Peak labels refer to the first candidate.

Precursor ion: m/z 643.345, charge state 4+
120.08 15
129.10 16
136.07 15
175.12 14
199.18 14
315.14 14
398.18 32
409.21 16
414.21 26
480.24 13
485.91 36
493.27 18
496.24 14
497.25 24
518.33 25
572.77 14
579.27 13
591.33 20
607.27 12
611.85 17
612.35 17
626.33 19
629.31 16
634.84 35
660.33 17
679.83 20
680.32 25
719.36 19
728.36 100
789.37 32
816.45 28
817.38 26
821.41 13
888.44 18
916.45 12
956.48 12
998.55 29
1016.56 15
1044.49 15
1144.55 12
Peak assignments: 175.12: y1 | 579.27: y5 | 680.32: y6 | 817.38: y7 | 916.45: y8 | 1144.55: y10 | 572.77: y10^2+ | 629.31: y11^2+ | 679.83: y12^2+ | 728.36: y13^2+ | 485.91: y13^3+ | 821.41: y15^2+ | 518.33: b4 | 816.45: b7 | 1016.56: b9 | 719.36: y13-18^2+ | 998.55: b9-18 | 136.07: Imm-Y
Proposed peptide: KYLLPSNISVPTINNVHTSESTR
Chance of being right: 0.99
Monoisotopic mass: 2569.3500 Da
Explained intensity: 51%
Bonds covered: 13 of 22
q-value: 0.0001
Observed mass: 2569.351 Da
Order not shown by the fragments: K1-L4, P5-N7, S19-T22

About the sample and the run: Sample conditions: organism: Saccharomyces cerevisiae. The sample was digested using trypsin. For these spectra the fragmentation method was HCD.